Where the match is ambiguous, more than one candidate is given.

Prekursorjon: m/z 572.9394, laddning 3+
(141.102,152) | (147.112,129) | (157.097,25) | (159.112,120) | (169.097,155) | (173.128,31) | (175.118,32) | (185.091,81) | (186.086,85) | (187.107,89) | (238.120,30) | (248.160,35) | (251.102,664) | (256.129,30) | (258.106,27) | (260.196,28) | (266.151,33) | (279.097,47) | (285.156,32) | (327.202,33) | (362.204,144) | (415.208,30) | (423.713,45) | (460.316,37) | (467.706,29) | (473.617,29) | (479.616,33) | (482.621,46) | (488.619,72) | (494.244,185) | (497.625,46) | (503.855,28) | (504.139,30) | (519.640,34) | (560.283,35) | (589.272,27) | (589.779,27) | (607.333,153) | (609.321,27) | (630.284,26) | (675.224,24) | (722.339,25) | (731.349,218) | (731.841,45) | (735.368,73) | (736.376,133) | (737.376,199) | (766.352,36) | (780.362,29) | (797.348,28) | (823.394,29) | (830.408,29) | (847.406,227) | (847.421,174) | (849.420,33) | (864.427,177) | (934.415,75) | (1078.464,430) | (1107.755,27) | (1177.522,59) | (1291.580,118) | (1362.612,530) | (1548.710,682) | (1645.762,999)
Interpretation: APSVANVGSHC(cys)DLSLK
Certainty: good, 85%
Other contenders: anything else, speculative, 15%
Modified residues: cysteinylation on C11 | Molecular formula: C70H117N21O25S2 | Monoisotopic mass: 1715.7971 Da | Precursor error: -0.4 ppm | Backbone bonds with an ion: 12 of 15 | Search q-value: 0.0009 | Neutral mass: 1715.796 Da | Order taken from the database: G8-S9, C11-D12, L13-S14
Annotated peaks: 141.10 = a2, 147.11 = y1, 157.10 = internal VG, 159.11 = internal SV-CO, 169.10 = b2, 185.09 = internal PS, 186.09 = internal AN, 187.11 = internal SV, 238.12 = b3-H2O, 256.13 = b3, 260.20 = y2, 285.16 = internal VAN, 460.32 = y4, 467.71 = y7++, 589.27 = y10++, 589.78 = y10++ M+1, 722.34 = y13-H2O++, 731.35 = y13++, 766.35 = y14-NH3++, 797.35 = y6, 823.39 = y15++, 934.42 = y7, 1078.46 = y9, 1177.52 = y10, 1291.58 = y11, 1362.61 = y12, 1548.71 = y14, 1645.76 = y15

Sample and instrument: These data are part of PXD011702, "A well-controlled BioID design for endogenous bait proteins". The sample under study is from Homo sapiens. Experimental condition: strain: HCT116; material: cells; treatment: doxorubicin and biotin; dose: doxorubicin 1 µM; biotin 50 µM; time: 24 h; medium: McCoy's 5A with dialyzed FBS; extract: streptavidin enrichment of biotinylated proteins. The proteins were cleaved with trypsin. Data were collected on Q Exactive. Charge deconvolution was applied to those fragments whose charge was readable.